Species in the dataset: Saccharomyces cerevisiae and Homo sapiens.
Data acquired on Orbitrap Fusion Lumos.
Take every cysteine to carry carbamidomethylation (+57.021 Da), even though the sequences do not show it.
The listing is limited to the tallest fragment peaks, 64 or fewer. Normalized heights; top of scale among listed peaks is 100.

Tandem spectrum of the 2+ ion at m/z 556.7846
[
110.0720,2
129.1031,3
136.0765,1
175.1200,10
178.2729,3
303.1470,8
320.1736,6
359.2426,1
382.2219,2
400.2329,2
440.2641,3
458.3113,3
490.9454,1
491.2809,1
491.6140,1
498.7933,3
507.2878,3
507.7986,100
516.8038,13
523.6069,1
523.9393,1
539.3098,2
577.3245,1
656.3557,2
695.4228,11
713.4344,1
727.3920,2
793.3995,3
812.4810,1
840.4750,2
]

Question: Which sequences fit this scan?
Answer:
1. YRPGT[+79.9663]VALR (0.99)

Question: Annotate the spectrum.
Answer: 507.7986 precursor-H3PO4++; 695.4228 y7-H3PO4; 175.1200 y1; 303.1470 b2-NH3; 320.1736 b2; 793.3995 y7; 458.3113 y4; 727.3920 b7-H3PO4; 840.4750 b8-H3PO4; 656.3557 b6-H3PO4; 136.0765 imm. Y; 359.2426 y3

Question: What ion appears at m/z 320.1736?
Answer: m/z 320.1736, ion b2, the first 2 residues (YR), charge 1+.

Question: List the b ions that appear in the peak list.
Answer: b2.

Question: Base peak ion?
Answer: Assignment for m/z 507.7986: precursor-H3PO4++, i.e. the whole peptide after loss of phosphoric acid.

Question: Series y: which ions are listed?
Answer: y1, y3, y4 and y7.